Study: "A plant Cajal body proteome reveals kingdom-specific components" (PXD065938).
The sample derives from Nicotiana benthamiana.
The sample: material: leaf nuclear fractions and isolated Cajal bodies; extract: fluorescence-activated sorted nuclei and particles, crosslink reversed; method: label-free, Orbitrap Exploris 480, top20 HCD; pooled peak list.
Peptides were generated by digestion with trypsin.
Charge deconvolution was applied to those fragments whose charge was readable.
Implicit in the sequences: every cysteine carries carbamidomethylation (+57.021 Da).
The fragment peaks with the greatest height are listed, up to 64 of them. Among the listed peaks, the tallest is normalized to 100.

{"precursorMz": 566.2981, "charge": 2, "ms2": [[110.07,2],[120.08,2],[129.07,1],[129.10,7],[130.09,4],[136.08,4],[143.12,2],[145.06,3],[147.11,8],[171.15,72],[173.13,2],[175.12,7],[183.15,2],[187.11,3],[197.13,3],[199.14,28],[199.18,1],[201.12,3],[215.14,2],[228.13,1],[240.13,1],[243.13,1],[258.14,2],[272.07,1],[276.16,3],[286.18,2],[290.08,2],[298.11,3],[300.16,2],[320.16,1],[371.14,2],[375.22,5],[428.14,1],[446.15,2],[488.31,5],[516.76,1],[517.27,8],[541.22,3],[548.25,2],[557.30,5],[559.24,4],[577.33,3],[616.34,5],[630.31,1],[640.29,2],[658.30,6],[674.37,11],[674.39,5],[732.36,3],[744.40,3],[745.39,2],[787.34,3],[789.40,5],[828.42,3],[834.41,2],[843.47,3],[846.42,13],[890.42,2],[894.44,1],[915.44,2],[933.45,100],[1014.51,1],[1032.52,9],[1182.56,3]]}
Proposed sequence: VVSGDGELVEK
How sure: confident, 99%
Chemical formula: C48H82N12O19
Error: -0.2 ppm
Intensity explained: 72%
Bonds covered: 9 of 10
Precursor neutral mass: 1130.582 Da
Residues the ladder does not order: G6-E7
Ion assignments:
* 129.10 = y1-H2O
* 130.09 = y1-NH3
* 145.06 = internal SG
* 147.11 = y1
* 171.15 = a2
* 187.11 = internal VS
* 199.14 = b2
* 215.14 = internal EL-CO
* 243.13 = internal EL
* 258.14 = y2-H2O
* 276.16 = y2
* 286.18 = b3
* 300.16 = internal GEL
* 375.22 = y3
* 488.31 = y4
* 516.76 = y10(2+)
* 674.37 = y6
* 789.40 = y7
* 846.42 = y8
* 915.44 = y9-H2O
* 933.45 = y9
* 1014.51 = y10-H2O
* 1032.52 = y10